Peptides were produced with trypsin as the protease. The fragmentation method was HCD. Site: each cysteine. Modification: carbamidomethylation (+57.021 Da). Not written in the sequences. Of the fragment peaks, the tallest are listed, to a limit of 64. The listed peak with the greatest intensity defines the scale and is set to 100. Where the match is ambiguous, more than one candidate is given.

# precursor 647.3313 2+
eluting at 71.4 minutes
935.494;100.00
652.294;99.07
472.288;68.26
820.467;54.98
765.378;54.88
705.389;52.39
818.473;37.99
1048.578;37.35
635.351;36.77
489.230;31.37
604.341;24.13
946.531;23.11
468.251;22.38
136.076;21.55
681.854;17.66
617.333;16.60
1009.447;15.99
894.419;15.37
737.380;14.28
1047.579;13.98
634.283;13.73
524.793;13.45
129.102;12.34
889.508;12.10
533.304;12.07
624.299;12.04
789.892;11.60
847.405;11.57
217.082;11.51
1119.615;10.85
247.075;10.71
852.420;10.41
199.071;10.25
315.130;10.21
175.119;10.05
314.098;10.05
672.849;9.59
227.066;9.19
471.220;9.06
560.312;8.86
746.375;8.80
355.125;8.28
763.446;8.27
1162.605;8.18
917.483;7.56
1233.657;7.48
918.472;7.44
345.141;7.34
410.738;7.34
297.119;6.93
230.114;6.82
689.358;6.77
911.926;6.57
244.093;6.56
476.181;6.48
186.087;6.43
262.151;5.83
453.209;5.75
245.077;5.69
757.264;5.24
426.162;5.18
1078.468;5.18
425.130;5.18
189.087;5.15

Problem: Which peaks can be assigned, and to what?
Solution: 705.389 [y7] | 818.473 [y8] | 604.341 [y6] | 946.531 [y10] | 1047.579 [y11] | 889.508 [y9] | 533.304 [y5] | 247.075 [b2] | 175.119 [y1] | 1162.605 [y12] | 476.181 [b5]

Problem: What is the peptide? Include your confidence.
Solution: MDTGALTASLSAR (90%)